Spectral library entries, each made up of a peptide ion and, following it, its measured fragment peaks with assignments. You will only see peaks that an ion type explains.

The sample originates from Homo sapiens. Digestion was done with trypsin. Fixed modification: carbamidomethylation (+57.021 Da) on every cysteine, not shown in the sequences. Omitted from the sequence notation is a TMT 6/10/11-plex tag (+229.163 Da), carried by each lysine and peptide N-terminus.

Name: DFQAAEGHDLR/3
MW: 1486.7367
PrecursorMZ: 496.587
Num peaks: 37
101.07 11 imm Q
102.06 15 imm E
110.07 50 imm H
112.09 2 imm R-NH3
120.08 11 imm F
158.09 8 y1-NH3
167.09 6 int. GH-CO
173.09 2 int. AE-CO
175.12 34 y1
195.09 12 int. GH
201.09 2 int. AE
230.17 18 intact tag
253.09 9 int. HD
270.65 7 y4++
271.18 6 y2-NH3
288.20 100 y2
310.12 9 int. GHD
345.20 40 b1
403.23 17 y3
423.20 2 int. GHDL
439.16 3 int. EGHD
464.27 15 a2
492.27 51 b2
540.29 5 y4
592.33 16 a3
597.31 30 y5
603.29 3 b3-NH3
620.32 69 b3
663.37 15 a4
674.33 2 b4-NH3
691.36 33 b4
708.34 6 y6-H2O
726.35 20 y6
762.40 11 b5
797.39 11 y7
868.43 6 y8
891.44 2 b6
How sure: 99%

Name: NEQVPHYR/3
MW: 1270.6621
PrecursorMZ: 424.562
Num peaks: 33
101.07 10 imm Q
102.06 9 imm E
110.07 22 imm H
112.09 3 imm R-NH3
136.08 5 imm Y
158.09 5 y1-NH3
175.12 37 y1
207.12 11 int. PH-CO
230.17 11 intact tag
235.12 62 int. PH
238.12 12 y3++
273.13 7 int. HY-CO
286.65 8 y4++
301.13 12 int. HY
316.22 6 a1
321.16 10 y2-NH3
338.18 30 y2
344.21 45 b1
398.18 5 int. PHY
445.26 25 a2
455.25 8 b2-H2O
458.21 14 y3-NH3
473.26 84 b2
475.24 38 y3
554.28 2 y4-H2O
555.27 14 y4-NH3
572.29 100 y4
573.32 28 a3
584.29 4 b3-NH3
601.31 77 b3
671.36 4 y5
672.39 5 a4
700.38 5 b4
How sure: 99%

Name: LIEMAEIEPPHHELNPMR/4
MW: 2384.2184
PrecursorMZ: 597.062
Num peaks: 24
102.06 29 imm E
104.05 31 imm M
110.07 39 imm H
175.12 18 y1
207.12 7 int. PH-CO
215.14 15 int. IE-CO
230.17 40 intact tag
235.12 19 int. PH
243.13 7 int. IE
267.11 4 int. HE
315.26 19 a1
343.25 49 b1
456.34 28 b2
517.25 15 y4
557.39 17 a3
585.38 100 b3
630.34 14 y5
716.42 42 b4
759.38 25 y6
787.46 16 b5
896.44 29 y7
916.50 17 b6
1033.50 14 y8
1227.60 8 y10
How sure: 99%

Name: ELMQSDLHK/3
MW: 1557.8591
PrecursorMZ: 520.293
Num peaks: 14
101.07 21 imm Q
104.05 10 imm M
110.07 100 imm H
230.17 65 intact tag
251.15 6 int. LH
257.17 11 y2++
359.21 28 b1
376.28 81 y1
472.30 34 b2
513.34 36 y2
603.34 47 b3
626.42 6 y3
731.40 10 b4
933.45 42 b6
How sure: 99%